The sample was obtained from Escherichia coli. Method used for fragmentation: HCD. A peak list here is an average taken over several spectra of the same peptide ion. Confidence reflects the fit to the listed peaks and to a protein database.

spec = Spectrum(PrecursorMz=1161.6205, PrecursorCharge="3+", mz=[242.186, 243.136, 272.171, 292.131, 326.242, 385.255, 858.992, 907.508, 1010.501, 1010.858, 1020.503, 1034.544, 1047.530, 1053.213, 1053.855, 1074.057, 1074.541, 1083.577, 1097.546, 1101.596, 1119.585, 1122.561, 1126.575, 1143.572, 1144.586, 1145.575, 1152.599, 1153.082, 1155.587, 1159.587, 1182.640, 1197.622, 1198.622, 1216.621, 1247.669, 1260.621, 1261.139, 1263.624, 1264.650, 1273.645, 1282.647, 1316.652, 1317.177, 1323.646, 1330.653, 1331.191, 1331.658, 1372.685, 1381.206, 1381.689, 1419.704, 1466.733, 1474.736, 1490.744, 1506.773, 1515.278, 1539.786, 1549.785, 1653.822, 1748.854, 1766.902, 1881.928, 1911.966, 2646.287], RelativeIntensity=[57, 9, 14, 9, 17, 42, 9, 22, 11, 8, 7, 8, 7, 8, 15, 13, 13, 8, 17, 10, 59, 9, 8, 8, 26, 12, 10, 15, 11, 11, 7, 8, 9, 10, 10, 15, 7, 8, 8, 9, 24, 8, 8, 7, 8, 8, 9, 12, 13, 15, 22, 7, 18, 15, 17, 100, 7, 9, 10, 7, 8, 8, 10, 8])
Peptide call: VLLKPATQLSNVTVHDLYAHYPDFFIDIPR, probability 99%
Share of listed intensity explained: 55% | Protein match: Glutathione-regulated potassium-efflux system ancillary protein KefG (kefG, P0A756) | Residues: 25-54
Identified fragments:
| m/z | ion |
|---|---|
| 242.186 | internal-LK |
| 272.171 | y2 |
| 326.242 | b3 |
| 385.255 | y3 |
| 858.992 | b16²⁺ |
| 907.508 | y7 |
| 1053.213 | y27³⁺ |
| 1101.596 | y9-H2O |
| 1119.585 | y9 |
| 1159.587 | y19²⁺ |
| 1182.640 | b21²⁺ |
| 1216.621 | y20²⁺ |
| 1264.650 | y10-H2O |
| 1282.647 | y10 |
| 1316.652 | y22²⁺ |
| 1419.704 | y11 |
| 1466.733 | y25²⁺ |
| 1490.744 | y12 |
| 1506.773 | y26-NH3²⁺ |
| 1515.278 | y26²⁺ |
| 1549.785 | b27²⁺ |
| 1653.822 | y13 |
| 1748.854 | y14-H2O |
| 1766.902 | y14 |
| 1881.928 | y15 |